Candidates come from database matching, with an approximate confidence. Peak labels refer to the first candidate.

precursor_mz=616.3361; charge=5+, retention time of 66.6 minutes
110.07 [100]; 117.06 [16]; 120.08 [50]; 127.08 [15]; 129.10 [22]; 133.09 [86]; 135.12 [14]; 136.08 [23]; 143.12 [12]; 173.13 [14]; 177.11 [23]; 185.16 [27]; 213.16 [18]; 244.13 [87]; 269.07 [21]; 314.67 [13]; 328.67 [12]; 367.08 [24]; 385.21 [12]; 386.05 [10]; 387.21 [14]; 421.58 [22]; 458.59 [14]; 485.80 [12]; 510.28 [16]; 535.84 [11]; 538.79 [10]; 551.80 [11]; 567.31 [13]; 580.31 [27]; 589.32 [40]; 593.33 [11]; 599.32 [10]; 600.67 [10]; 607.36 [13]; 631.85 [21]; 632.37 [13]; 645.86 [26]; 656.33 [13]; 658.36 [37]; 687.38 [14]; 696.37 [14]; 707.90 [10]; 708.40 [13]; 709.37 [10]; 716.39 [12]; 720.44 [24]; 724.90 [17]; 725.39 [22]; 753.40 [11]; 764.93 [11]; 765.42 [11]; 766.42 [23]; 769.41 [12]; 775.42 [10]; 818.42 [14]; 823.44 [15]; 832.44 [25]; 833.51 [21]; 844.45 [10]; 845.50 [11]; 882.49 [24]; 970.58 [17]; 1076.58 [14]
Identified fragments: 244.13 is y(2) +PQ | 607.36 is y(5) +ILH | 720.44 is y(6) +L | 833.51 is y(7) +L | 970.58 is y(8) +H | 485.80 is y(8)++ | 658.36 is y(11)++ +MDV | 707.90 is y(12)++ +V | 764.93 is y(13)++ +N | 656.33 is b(6) | 328.67 is b(6)++ | 769.41 is b(7) +L | 385.21 is b(7)++ | 882.49 is b(8) +L | 510.28 is b(9)++ +H | 589.32 is b(11)++ +TG | 645.86 is b(12)++ +L | 696.37 is b(13)++ +T | 724.90 is b(14)++ +G | 775.42 is b(15)++ +T | 832.44 is b(16)++ +N | 551.80 is b(10)-H2O++ | 580.31 is b(11)-H2O++ | 687.38 is b(13)-H2O++ | 716.39 is b(14)-NH3++ | 766.42 is b(15)-H2O++ | 823.44 is b(16)-H2O++ | 110.07 is imm(H) | 120.08 is imm(F)
Peptide call: FRGGTHLLHTGLTGTNVMDVHLLILHPQ (very strong, 98%)
Modifications: none
Formula: C138H221N41O37S
Theoretical neutral mass: 3076.6393 Da
Bond coverage: 16 of 27
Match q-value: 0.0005
From protein: Glycerate kinase (Glyctk, Q8QZY2)
Location: 496-523
Organism: Mus musculus
Order taken from the database: F1-H6, T10-G11, M18-V20, I24-H26, P27-Q28

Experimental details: Species: Mus musculus. Sample details: material: liver; genotype: Acsf3 knockdown (sh-Acsf3); time: 21 hour; extract: anti-malonyl-lysine antibody enrichment; spike-in: heavy SILAC liver reference mix. Peptides were produced with trypsin as the protease. Data were collected with HCD fragmentation on Orbitrap Exploris 480.